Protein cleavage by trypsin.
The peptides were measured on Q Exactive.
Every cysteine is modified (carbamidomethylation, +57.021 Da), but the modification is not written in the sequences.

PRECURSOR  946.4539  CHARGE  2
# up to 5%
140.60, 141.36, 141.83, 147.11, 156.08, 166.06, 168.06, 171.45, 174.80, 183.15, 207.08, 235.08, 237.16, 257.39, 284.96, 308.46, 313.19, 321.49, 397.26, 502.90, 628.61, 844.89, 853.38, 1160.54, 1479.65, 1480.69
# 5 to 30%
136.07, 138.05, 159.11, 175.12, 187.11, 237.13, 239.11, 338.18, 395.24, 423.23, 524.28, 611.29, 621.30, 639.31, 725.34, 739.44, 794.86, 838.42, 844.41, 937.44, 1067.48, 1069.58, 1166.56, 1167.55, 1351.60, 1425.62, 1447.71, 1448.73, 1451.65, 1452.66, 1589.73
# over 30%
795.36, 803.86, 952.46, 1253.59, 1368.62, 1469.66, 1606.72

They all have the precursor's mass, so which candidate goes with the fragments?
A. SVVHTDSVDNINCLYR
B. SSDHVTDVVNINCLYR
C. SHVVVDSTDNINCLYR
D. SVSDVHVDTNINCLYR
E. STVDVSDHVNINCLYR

A. Ion types: b and y; matched: 18 for A, 7 for B, 10 for C, 8 for D and 7 for E.

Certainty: 0.99
Matched peaks: 175.12 [y1]; 338.18 [y2]; 611.29 [y4]; 725.34 [y5]; 838.42 [y6]; 952.46 [y7]; 1067.48 [y8]; 1166.56 [y9]; 1253.59 [y10]; 1368.62 [y11]; 1469.66 [y12]; 1606.72 [y13]; 803.86 [y13++]; 187.11 [b2]; 423.23 [b4]; 524.28 [b5]; 639.31 [b6]; 1167.55 [b11]; 1351.60 [y11-NH3]; 1451.65 [y12-H2O]; 794.86 [y13-H2O++]; 844.89 [y14-NH3++]; 621.30 [b6-H2O]; 159.11 [a2]; 395.24 [a4]; 937.44 [prec-H2O++]; 237.13 [internal VH]; 239.11 [internal HT]; 136.07 [imm(Y)]; 795.36 [y13-H2O++ isotope]; 1452.66 [y12-H2O isotope]